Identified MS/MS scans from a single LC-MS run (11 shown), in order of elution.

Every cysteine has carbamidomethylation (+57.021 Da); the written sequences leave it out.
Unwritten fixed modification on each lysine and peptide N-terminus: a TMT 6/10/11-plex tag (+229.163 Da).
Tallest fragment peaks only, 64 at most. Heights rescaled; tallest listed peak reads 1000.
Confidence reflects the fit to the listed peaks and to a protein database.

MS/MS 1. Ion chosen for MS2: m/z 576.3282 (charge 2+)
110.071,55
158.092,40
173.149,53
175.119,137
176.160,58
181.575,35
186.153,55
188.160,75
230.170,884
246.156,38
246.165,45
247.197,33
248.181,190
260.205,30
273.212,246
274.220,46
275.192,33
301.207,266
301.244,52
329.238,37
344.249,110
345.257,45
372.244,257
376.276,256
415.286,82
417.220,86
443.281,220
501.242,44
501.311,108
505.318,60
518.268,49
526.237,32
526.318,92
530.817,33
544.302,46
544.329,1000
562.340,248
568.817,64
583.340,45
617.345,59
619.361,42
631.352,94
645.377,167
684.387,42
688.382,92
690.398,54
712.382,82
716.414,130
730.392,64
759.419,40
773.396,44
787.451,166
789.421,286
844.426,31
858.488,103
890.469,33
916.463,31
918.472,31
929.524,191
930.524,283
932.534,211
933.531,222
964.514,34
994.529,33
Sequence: AAAM[+15.9949]GEK
P(correct): 0.98
Alternatives: none close
Molecular formula: C43[13C]8H88N10[15N]2O15S
Monoisotopic mass: 1150.6422 Da
Neutral mass: 1150.642 Da
Annotated peaks: cleaved tag (230.170), a1+ (273.212), b1+ (301.207), a2+ (344.249), b2+ (372.244), y1+ (376.276), a3+ (415.286), y6-H2O++ (417.220), b3+ (443.281), y2+ (505.318), b4-CH4SO+ (526.318), y3-H2O+ (544.329), y3+ (562.340), b5-CH4SO+ (583.340), y4-CH4SO+ (645.377), b6-CH4SO+ (712.382), y5-CH4SO+ (716.414), y6-CH4SO+ (787.451)

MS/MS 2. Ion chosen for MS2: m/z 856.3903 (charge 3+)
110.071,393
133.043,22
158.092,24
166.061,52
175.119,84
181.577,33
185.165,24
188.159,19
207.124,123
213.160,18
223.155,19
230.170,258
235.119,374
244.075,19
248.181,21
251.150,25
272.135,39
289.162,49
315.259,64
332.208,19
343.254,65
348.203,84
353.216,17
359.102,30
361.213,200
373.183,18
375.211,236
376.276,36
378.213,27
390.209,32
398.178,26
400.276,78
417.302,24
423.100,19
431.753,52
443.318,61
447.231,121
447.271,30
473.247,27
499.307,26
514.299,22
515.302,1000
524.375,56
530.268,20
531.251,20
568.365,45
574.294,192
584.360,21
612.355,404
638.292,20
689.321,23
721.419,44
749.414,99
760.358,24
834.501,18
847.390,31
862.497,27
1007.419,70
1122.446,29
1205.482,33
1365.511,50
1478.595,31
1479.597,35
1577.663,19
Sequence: IGDPHLVICM[+15.9949]DCSADTM[+15.9949]TNR
P(correct): 0.99
Alternatives: none close
Molecular formula: C100[13C]4H172N29[15N]O37S4
Monoisotopic mass: 2566.1487 Da
Neutral mass: 2566.149 Da
Annotated peaks: H immonium (110.071), C(cam) immonium (133.043), y1-NH3+ (158.092), y1+ (175.119), internal LV-CO (185.165), internal PH-CO (207.124), internal LV (213.160), internal HL-CO (223.155), cleaved tag (230.170), internal PH (235.119), internal HL (251.150), y2-NH3+ (272.135), y2+ (289.162), a1+ (315.259), b1+ (343.254), internal PHL (348.203), y3-NH3+ (373.183), b5++ (375.211), y3+ (390.209), b2+ (400.276), internal CM[+15.9949]D (423.100), b6++ (431.753), internal PHLV (447.271), y4-CH4SO+ (473.247), b3+ (515.302), y5-CH4SO+ (574.294), a4+ (584.360), b4+ (612.355), y5+ (638.292), y6-CH4SO+ (689.321), a5+ (721.419), b5+ (749.414), y7-CH4SO+ (760.358), a6+ (834.501), y8-CH4SO+ (847.390), b6+ (862.497), y9-CH4SO+ (1007.419), y10-CH4SO+ (1122.446)

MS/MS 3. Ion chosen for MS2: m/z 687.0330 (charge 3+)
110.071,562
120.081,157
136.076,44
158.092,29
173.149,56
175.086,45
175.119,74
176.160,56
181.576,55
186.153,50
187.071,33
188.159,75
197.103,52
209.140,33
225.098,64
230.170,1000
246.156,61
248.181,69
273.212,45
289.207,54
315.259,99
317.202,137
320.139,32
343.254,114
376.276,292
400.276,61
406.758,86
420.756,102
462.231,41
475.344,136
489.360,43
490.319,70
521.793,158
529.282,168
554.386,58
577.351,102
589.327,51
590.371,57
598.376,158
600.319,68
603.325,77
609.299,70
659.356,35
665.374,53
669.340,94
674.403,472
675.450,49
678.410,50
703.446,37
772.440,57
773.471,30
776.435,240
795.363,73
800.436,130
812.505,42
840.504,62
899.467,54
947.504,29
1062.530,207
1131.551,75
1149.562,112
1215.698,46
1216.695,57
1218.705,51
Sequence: SPDASIFDSHVPSNK
P(correct): 0.99
Alternatives: none close
Molecular formula: C85[13C]8H145N21[15N]2O29
Monoisotopic mass: 2058.0788 Da
Neutral mass: 2058.077 Da
Annotated peaks: H immonium (110.071), F immonium (120.081), internal DA (187.071), internal SH-CO (197.103), internal SH (225.098), cleaved tag (230.170), a1+ (289.207), b1+ (317.202), y1+ (376.276), y2+ (490.319), b3+ (529.282), y3+ (577.351), b4+ (600.319), b5-H2O+ (669.340), y4+ (674.403), a6+ (772.440), y5+ (773.471), b6+ (800.436), b7+ (947.504), b8+ (1062.530), b9-H2O+ (1131.551), b9+ (1149.562)

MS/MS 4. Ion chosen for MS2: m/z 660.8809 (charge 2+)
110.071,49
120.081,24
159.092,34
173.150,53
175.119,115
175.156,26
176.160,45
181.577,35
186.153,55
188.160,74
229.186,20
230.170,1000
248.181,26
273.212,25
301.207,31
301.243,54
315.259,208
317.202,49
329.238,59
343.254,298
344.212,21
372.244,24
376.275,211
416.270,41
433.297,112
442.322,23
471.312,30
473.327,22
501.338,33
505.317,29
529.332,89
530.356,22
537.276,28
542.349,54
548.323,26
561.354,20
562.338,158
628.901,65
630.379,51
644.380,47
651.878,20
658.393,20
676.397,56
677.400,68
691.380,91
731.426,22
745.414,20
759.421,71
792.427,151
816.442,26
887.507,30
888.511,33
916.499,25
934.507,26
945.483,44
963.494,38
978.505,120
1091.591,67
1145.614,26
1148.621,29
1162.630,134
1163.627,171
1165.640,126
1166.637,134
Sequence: LWTEGEK
P(correct): 0.99
Alternatives: none close
Molecular formula: C55[13C]8H99N11[15N]2O17
Monoisotopic mass: 1319.7491 Da
Neutral mass: 1319.747 Da
Annotated peaks: W immonium (159.092), cleaved tag (230.170), a1+ (315.259), b1+ (343.254), y1+ (376.275), a2+ (501.338), y2+ (505.317), b2+ (529.332), y3+ (562.338), b3+ (630.379), p-H2O++ (651.878), y4+ (691.380), a4+ (731.426), b4+ (759.421), y5+ (792.427), b5+ (816.442), b6+ (945.483), y6+ (978.505)

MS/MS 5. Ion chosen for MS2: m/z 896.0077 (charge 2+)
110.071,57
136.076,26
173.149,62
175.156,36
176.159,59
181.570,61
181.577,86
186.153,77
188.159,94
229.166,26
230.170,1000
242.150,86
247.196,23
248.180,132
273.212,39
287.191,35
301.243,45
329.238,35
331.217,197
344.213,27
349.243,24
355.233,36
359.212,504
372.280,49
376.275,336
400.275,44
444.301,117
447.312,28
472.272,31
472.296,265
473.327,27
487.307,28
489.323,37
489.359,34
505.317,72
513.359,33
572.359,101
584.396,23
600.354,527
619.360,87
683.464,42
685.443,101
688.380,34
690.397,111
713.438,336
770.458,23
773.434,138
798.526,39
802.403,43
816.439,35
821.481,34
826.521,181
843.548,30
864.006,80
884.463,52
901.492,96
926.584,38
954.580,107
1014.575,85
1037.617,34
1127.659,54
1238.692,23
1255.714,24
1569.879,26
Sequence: EIQLLQM[+15.9949]ANEK
P(correct): 0.99
Alternatives: none close
Molecular formula: C72[13C]8H137N17[15N]2O24S
Monoisotopic mass: 1790.0014 Da
Neutral mass: 1790.001 Da
Annotated peaks: cleaved tag (230.170), internal IQ (242.150), a1+ (331.217), internal IQL (355.233), b1+ (359.212), y1+ (376.275), a2+ (444.301), b2+ (472.296), y2-H2O+ (487.307), y2+ (505.317), a3+ (572.359), b3+ (600.354), y3+ (619.360), a4+ (685.443), y4+ (690.397), b4+ (713.438), y5-CH4SO+ (773.434), a5+ (798.526), b5+ (826.521), p-CH4SO++ (864.006), y6-CH4SO+ (901.492), a6+ (926.584), b6+ (954.580), y7-CH4SO+ (1014.575), b7-CH4SO+ (1037.617), y8-CH4SO+ (1127.659), y9-CH4SO+ (1255.714)

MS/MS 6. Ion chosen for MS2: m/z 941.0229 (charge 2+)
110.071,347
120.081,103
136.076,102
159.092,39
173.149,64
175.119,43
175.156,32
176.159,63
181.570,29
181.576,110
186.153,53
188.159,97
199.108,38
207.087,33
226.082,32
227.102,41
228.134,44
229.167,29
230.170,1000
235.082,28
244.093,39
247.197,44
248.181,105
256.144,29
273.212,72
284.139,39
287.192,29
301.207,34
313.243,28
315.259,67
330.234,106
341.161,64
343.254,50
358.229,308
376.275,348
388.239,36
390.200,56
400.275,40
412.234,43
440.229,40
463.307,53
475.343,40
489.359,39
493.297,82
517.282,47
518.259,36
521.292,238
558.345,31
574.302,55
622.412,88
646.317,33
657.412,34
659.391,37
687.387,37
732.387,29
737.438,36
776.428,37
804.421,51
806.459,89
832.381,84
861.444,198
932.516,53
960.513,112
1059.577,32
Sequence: GTEGLSASESLMLK
P(correct): 0.90
Alternatives: none close
Molecular formula: C75[13C]8H143N17[15N]2O27S
Monoisotopic mass: 1880.0331 Da
Neutral mass: 1880.031 Da
Annotated peaks: cleaved tag (230.170), b1+ (287.192), y1+ (376.275), b2+ (388.239), y2+ (489.359), b3+ (517.282), b4+ (574.302), a5+ (659.391), b5+ (687.387), p-NH3++ (932.516)

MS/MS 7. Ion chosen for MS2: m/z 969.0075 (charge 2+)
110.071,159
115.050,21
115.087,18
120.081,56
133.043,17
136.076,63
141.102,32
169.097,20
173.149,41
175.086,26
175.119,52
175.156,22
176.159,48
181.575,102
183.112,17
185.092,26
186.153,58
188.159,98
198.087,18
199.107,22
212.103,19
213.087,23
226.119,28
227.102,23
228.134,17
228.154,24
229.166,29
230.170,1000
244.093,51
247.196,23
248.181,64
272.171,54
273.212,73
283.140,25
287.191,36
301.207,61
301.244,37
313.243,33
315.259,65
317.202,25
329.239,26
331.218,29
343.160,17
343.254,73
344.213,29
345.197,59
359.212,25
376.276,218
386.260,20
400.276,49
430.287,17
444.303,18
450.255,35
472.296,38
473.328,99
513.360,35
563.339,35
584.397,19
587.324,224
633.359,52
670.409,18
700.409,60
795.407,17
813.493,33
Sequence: LEDIIQM[+15.9949]TDCPK
P(correct): 0.99
Alternatives: none close
Molecular formula: C77[13C]8H143N17[15N]2O27S2
Monoisotopic mass: 1936.0051 Da
Neutral mass: 1936.000 Da
Annotated peaks: C(cam) immonium (133.043), cleaved tag (230.170), a1+ (315.259), b1+ (343.254), y1+ (376.276), a2+ (444.303), b2+ (472.296), y2+ (473.328), b3+ (587.324), y3+ (633.359), b4+ (700.409), b5+ (813.493)

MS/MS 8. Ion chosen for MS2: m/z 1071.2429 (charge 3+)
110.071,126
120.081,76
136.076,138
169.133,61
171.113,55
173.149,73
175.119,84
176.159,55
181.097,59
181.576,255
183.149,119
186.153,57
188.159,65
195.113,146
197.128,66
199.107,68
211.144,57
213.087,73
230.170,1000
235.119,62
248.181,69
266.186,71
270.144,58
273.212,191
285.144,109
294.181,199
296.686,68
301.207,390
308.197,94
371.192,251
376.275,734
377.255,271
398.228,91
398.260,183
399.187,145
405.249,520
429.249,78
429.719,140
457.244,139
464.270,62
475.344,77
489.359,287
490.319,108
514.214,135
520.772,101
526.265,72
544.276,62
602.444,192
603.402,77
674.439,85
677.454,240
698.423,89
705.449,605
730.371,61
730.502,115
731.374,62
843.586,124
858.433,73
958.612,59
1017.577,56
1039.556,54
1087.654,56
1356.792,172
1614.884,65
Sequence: APPPLPPVYSM[+15.9949]ETETPTAEDIQLLK
P(correct): 0.90
Alternatives: none close
Molecular formula: C140[13C]8H237N29[15N]2O45S
Monoisotopic mass: 3210.7140 Da
Neutral mass: 3210.707 Da
Annotated peaks: Y immonium (136.076), cleaved tag (230.170), internal PTA (270.144), a1+ (273.212), internal PPV (294.181), b1+ (301.207), internal PPL (308.197), internal TPTA (371.192), y1+ (376.275), b2+ (398.260), internal PTAE (399.187), internal PPPL (405.249), internal PPVY (457.244), y2+ (489.359), internal PTAED (514.214), internal PPVYS (544.276), y3+ (602.444), a5+ (677.454), b5+ (705.449), y4+ (730.502), y5+ (843.586), y6+ (958.612), y7+ (1087.654), y10+ (1356.792)

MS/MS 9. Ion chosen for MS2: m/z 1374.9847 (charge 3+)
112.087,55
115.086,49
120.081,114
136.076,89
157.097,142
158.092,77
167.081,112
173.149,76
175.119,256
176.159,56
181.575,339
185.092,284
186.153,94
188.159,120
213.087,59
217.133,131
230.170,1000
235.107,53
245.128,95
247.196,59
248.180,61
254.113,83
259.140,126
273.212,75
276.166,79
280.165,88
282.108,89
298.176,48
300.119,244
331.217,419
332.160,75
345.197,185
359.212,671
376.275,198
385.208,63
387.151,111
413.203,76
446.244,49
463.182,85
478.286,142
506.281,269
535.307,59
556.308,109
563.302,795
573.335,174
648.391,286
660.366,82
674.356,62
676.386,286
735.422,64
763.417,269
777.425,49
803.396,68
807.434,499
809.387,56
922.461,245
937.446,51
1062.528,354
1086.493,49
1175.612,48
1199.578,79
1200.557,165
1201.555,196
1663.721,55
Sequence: EFGISPSDIPFSQGGGSRPDLSPSYDYDDFSPSITR
P(correct): 0.90
Alternatives: none close
Molecular formula: C180[13C]4H269N44[15N]O63
Monoisotopic mass: 4121.9333 Da
Neutral mass: 4121.932 Da
Annotated peaks: R-NH3 immonium (112.087), F immonium (120.081), Y immonium (136.076), internal SP-CO (157.097), y1-NH3+ (158.092), internal SP-H2O (167.081), y1+ (175.119), internal SP (185.092), internal PD (213.087), internal PF-CO (217.133), cleaved tag (230.170), internal FS (235.107), internal PF (245.128), y2-NH3+ (259.140), y2+ (276.166), internal ISP-H2O (280.165), internal PSD-H2O (282.108), internal ISP (298.176), internal PSD (300.119), a1+ (331.217), internal PFS (332.160), b1+ (359.212), internal ISPS (385.208), internal SPSD (387.151), internal PSDI (413.203), internal PSYD (463.182), a2+ (478.286), b2+ (506.281), a3+ (535.307), y5-NH3+ (556.308), b3+ (563.302), y5+ (573.335), a4+ (648.391), y6+ (660.366), b4+ (676.386), a5+ (735.422), b5+ (763.417), y7+ (807.434), y8+ (922.461), b8+ (1062.528), b9+ (1175.612), y10+ (1200.557), y10+ isotope (1201.555)

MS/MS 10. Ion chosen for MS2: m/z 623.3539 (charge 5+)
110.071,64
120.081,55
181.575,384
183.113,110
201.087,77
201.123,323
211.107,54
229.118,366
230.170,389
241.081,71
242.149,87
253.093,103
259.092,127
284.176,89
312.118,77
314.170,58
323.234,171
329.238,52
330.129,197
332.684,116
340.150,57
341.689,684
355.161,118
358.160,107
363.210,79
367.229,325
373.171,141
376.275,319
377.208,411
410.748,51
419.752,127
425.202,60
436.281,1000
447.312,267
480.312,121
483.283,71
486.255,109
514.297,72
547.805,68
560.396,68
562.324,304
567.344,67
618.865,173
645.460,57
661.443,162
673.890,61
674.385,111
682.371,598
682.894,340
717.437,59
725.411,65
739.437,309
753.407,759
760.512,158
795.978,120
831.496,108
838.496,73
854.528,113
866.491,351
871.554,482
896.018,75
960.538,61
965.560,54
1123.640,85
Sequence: HLSDAIVEVEEALIQIHDPELRK
P(correct): 0.99
Alternatives: none close
Molecular formula: C133[13C]8H232N34[15N]2O42
Monoisotopic mass: 3111.7334 Da
Neutral mass: 3111.733 Da
Annotated peaks: H immonium (110.071), internal LS-H2O (183.113), internal EA (201.087), internal LS (201.123), internal VE-H2O (211.107), internal VE (229.118), cleaved tag (230.170), internal EE-H2O (241.081), internal IQ (242.149), internal HD (253.093), internal EE (259.092), b3++ (284.176), internal EEA-H2O (312.118), internal EAL (314.170), y3++ (323.234), internal EEA (330.129), b4-H2O++ (332.684), internal EVE-H2O (340.150), b4++ (341.689), internal EVE (358.160), b1+ (367.229), y1+ (376.275), b5++ (377.208), y5++ (436.281), b2+ (480.312), b7++ (483.283), b8++ (547.805), y7++ (562.324), b3+ (567.344), y8++ (618.865), y3+ (645.460), y9-H2O++ (673.890), y9-NH3++ (674.385), b4+ (682.371), y9++ (682.894), a5+ (725.411), y10++ (739.437), b5+ (753.407), y11++ (795.978), y12++ (831.496), a6+ (838.496), y5-NH3+ (854.528), b6+ (866.491), y5+ (871.554), y13++ (896.018), y14++ (960.538), b7+ (965.560), y7+ (1123.640)

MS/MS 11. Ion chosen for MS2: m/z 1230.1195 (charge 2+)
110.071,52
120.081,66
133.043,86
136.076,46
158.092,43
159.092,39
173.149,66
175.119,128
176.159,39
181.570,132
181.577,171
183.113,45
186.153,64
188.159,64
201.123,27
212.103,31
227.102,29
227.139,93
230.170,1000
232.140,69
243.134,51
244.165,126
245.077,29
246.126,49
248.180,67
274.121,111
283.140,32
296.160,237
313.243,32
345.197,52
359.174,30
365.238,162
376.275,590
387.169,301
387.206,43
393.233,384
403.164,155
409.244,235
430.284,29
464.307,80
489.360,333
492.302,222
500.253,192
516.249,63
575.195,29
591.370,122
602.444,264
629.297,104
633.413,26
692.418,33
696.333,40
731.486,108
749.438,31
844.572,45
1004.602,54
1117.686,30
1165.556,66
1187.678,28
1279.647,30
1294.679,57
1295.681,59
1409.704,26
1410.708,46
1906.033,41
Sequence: YVVTGGEDDLVTVWSFTEGR
P(correct): 0.99
Alternatives: none close
Molecular formula: C108[13C]4H168N25[15N]O36
Monoisotopic mass: 2458.2219 Da
Neutral mass: 2458.224 Da
Annotated peaks: F immonium (120.081), Y immonium (136.076), y1-NH3+ (158.092), W immonium (159.092), y1+ (175.119), cleaved tag (230.170), y2+ (232.140), a1+ (365.238), internal TVW (387.206), b1+ (393.233), a2+ (464.307), b2+ (492.302), b3+ (591.370), b4+ (692.418), y6+ (696.333), b5+ (749.438), b9+ (1165.556), y11+ (1294.679), y11+ isotope (1295.681), y12+ (1409.704)

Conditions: Sampled organism(s): Mus musculus. Sample conditions: strain: C57BL/6J background; material: hippocampus; time: postnatal day 20; extract: total proteome (phospho-enrichment flow-through), high-pH reversed-phase fraction; tmt mix: 5 control and 5 Ndr1/2 double knockout hippocampi; fraction: high-pH fraction 4. The protease used was trypsin. MS instrument: Orbitrap Eclipse | fragmentation: HCD.